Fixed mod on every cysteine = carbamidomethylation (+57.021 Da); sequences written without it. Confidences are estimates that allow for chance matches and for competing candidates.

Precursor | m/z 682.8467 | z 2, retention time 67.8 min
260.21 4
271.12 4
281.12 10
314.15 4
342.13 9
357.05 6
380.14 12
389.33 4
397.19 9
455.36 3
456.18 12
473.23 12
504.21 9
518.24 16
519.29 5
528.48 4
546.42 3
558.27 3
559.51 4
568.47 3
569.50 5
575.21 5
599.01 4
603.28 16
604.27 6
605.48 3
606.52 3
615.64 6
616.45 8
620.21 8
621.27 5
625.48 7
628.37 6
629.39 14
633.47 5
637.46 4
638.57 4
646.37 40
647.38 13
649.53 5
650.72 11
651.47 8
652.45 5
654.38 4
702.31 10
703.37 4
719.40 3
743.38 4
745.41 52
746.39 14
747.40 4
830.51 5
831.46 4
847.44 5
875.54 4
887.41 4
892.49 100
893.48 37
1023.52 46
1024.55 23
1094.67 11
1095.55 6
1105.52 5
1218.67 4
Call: VGNAMFVQEELK, near certain, 99%
Calculated monoisotopic mass: 1363.6806 Da
Mass error: -1.3 ppm
Matched intensity: 74%
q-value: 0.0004
Peak labels: y7 at 892.49; y6 at 745.41; y8 at 1023.52; y5 at 646.37; y7 M+1 at 893.48; y8 M+1 at 1024.55; b6-17 at 603.28; y4 at 518.24; y6 M+1 at 746.39; y5-17 at 629.39; y5 M+1 at 647.38; b5-17 at 456.18; b5 at 473.23; y9 at 1094.67; b7-17 at 702.31; b4 at 342.13; b6 at 620.21; y5-18 at 628.37; y9 M+1 at 1095.55; b6-17 M+1 at 604.27; y11^2+ at 633.47; y4 M+1 at 519.29; b10 at 1105.52; b8 at 847.44; b11 at 1218.67; b3 at 271.12; y2 at 260.21; a4 at 314.15; b7-17 M+1 at 703.37; y7-17 at 875.54; y3 at 389.33; b7 at 719.40

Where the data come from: Digestion protease: trypsin. Fragment spectra were generated by CID and measured on LTQ Orbitrap Velos. The fragment scans are low resolution (about ±0.5 m/z).